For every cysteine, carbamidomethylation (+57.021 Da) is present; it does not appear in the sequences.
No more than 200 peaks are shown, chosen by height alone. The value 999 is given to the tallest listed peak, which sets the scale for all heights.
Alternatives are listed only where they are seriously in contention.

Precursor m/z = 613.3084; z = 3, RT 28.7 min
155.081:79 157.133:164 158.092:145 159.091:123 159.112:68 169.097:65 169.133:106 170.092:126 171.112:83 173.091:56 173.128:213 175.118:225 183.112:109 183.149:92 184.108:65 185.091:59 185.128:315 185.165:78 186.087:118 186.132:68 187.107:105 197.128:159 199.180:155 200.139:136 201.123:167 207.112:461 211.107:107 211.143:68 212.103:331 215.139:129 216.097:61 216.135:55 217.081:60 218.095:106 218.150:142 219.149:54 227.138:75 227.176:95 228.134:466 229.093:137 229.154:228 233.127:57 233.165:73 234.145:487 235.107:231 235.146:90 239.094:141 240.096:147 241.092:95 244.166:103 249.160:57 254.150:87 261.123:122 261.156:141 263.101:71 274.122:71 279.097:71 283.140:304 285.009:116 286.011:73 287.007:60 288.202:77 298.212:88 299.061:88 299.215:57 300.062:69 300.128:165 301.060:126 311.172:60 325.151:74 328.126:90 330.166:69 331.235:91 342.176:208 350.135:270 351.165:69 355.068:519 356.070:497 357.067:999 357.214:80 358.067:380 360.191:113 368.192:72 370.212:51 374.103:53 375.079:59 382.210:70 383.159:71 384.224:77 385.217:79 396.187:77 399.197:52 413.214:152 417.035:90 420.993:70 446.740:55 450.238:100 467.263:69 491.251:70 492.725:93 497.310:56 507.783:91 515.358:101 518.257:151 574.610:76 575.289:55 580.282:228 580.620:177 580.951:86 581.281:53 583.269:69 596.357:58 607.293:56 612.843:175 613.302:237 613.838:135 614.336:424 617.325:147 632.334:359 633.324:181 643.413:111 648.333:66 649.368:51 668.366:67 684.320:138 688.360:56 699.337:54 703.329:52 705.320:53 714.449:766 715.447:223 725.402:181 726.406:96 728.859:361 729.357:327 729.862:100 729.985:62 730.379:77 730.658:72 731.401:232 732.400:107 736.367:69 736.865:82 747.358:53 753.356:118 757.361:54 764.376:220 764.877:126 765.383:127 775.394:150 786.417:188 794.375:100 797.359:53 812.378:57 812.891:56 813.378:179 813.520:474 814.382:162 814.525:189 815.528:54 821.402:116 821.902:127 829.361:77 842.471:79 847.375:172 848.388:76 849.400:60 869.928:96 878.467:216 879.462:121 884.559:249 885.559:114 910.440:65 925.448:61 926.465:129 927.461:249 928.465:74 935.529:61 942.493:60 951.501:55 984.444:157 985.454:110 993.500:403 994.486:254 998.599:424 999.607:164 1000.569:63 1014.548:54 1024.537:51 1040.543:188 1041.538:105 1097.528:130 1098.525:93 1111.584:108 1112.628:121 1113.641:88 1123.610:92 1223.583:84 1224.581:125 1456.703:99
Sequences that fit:
1. VPNAPYVLHYTAYDSK, 0.99
PTMs: none | Formula: C86H124N20O25 | Precursor error: -0.7 ppm | Bond coverage: 10 of 15 | Source protein: Geranylgeranyl diphosphate reductase, chloroplastic (GGR, A0A067YDS6) | Residues whose order the peaks leave open: P5-V7, A12-D14, S15-K16
Ion assignments: 169.133 a2+, 197.128 b2+, 216.135 y2-H2O+, 234.145 y2+, 235.146 y2+ isotope, 311.172 b3+, 382.210 b4+, 492.725 y8++, 580.282 y15+++, 580.620 y15+++ isotope, 580.951 y15+++ 2nd isotope, 581.281 y15+++ 3rd isotope, 583.269 y5+, 684.320 y6+, 728.859 y12++, 729.357 y12++ isotope, 729.862 y12++ 2nd isotope, 736.367 b13-H2O++, 736.865 b13-NH3++, 764.376 y13++, 764.877 y13++ isotope, 765.383 y13++ 2nd isotope, 794.375 b14-NH3++, 812.891 y14-NH3++, 821.402 y14++, 821.902 y14++ isotope, 829.361 y7-H2O+, 847.375 y7+, 869.928 y15++, 984.444 y8+, 985.454 y8+ isotope, 1097.528 y9+, 1098.525 y9+ isotope, 1456.703 y12+

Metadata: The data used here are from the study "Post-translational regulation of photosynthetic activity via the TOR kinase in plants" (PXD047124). The sample derives from Nicotiana benthamiana. For digestion, trypsin was used. The mass spectrometer used was Q Exactive, with HCD as the fragmentation method.